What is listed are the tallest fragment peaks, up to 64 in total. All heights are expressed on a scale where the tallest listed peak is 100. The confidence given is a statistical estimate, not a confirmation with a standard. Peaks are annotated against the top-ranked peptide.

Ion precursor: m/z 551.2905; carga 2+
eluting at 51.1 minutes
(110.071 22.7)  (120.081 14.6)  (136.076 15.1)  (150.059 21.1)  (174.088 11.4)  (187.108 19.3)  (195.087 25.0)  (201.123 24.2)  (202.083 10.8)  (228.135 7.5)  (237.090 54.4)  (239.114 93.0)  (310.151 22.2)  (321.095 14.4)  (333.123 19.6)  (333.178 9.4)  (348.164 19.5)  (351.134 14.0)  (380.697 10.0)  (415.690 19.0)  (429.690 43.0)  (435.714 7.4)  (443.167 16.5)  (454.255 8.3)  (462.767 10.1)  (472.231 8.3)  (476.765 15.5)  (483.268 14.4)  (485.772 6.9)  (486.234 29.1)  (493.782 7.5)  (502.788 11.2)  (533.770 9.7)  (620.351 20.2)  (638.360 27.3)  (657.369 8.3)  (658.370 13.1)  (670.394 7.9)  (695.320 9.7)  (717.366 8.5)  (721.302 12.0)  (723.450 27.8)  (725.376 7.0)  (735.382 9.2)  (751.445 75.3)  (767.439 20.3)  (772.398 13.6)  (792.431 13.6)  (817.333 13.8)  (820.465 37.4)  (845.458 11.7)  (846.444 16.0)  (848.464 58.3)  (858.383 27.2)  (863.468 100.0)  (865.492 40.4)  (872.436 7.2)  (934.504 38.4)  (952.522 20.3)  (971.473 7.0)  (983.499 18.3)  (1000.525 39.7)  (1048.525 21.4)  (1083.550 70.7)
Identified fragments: 863.468 = y8 | 239.114 = b2 | 751.445 = b7 | 848.464 = b8-NH3 | 237.090 = y2 | 865.492 = b8 | 1000.525 = y9 | 934.504 = b9-H2O | 723.450 = a7 | 638.360 = b6 | 201.123 = int(SI) | 110.071 = imm H | 310.151 = b3 | 150.059 = y1 | 952.522 = b9 | 620.351 = b6-H2O | 333.123 = y3-H2O | 983.499 = y9-NH3 | 846.444 = y8-NH3 | 476.765 = b9 2+ | 351.134 = y3 | 792.431 = y7 | 845.458 = y8-H2O | 174.088 = int(NS-CO) | 202.083 = int(NS) | 228.135 = int(LN)
Top candidate: THAKSILNSM
Estimated confidence: almost certain, 99%
Modifications: none
Elemental formula: C46H80N14O15S
Monoisotopic mass: 1100.5648 Da
Intensity explained: 57%
Cleavages seen: 7 of 9
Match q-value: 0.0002
From protein: Kelch-like protein 12 (KLHL12, Q53G59)
Residues: 14-23
Measured neutral mass: 1100.566 Da
Residues whose order the peaks leave open: K4-I6

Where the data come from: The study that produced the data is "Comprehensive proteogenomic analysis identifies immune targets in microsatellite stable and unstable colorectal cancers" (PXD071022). The biological source of the sample is Homo sapiens. Conditions of this sample: material: primary tumor tissue (colon); clinical group: colorectal adenocarcinoma; extract: HLA class I peptides (W6/32 immunoprecipitation). No protease was added before measurement. Acquisition instrument: Orbitrap Ascend.